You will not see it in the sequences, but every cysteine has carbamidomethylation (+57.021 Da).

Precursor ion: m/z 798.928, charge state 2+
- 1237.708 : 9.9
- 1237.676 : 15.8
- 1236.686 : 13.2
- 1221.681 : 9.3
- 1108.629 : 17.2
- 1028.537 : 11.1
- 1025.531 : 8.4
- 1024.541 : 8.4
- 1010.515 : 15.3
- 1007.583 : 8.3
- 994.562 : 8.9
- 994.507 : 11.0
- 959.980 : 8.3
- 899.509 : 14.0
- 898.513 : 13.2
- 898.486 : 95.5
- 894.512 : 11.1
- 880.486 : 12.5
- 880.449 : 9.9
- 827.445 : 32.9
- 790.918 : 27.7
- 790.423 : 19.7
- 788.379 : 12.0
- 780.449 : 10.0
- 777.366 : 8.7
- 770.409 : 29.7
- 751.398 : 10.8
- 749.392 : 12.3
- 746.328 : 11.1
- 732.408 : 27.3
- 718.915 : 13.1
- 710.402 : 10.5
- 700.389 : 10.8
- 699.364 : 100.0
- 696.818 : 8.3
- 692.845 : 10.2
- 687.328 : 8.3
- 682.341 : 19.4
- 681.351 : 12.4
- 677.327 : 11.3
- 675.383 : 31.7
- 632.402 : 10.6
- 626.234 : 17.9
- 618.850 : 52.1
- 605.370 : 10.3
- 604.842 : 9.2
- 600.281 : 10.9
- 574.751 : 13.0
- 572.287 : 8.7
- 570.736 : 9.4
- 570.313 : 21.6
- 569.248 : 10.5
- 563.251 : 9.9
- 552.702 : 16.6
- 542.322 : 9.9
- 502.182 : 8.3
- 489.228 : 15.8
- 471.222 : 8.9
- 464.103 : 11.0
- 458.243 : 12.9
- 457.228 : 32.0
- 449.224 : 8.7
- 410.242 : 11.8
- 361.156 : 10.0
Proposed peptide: VIEDLEKAPLQIND
P(correct): 99%
Modifications: none
Chemical formula: C70H117N17O25
Organism: Pichia kluyveri
Precursor neutral mass: 1595.841 Da
Termini: one end was not made by the enzyme
Fragment annotation: 410.242 [internal APLQ] | 457.228 [b4] | 471.222 [y4-H2O] | 489.228 [y4] | 570.313 [b5] | 618.850 [b11^2] | 675.383 [b12^2] | 681.351 [b6-H2O] | 682.341 [y6-NH3] | 692.845 [y12^2] | 699.364 [b6] | 732.408 [b13^2] | 749.392 [y13^2] | 770.409 [y7] | 790.423 [precursor-NH3^2] | 790.918 [precursor-NH3^2 iso1] | 827.445 [b7] | 880.486 [b8-H2O] | 898.486 [b8] | 1010.515 [y9-NH3] | 1108.629 [b10] | 1236.686 [b11]

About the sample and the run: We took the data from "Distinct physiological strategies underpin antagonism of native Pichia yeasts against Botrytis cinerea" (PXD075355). Organisms in this study: Pichia kudriavzevii and Pichia kluyveri. The study examines the physiological strategies by which native Pichia yeasts antagonise the grey mould fungus Botrytis cinerea. Proteomes of Pichia kluyveri and Pichia kudriavzevii grown in mono-culture were profiled by label-free proteomics; only one run per species is deposited here. Conditions of this sample: material: cells from culture; treatment: mono-culture. For digestion, trypsin was used. The experiment used timsTOF Pro as its mass spectrometer.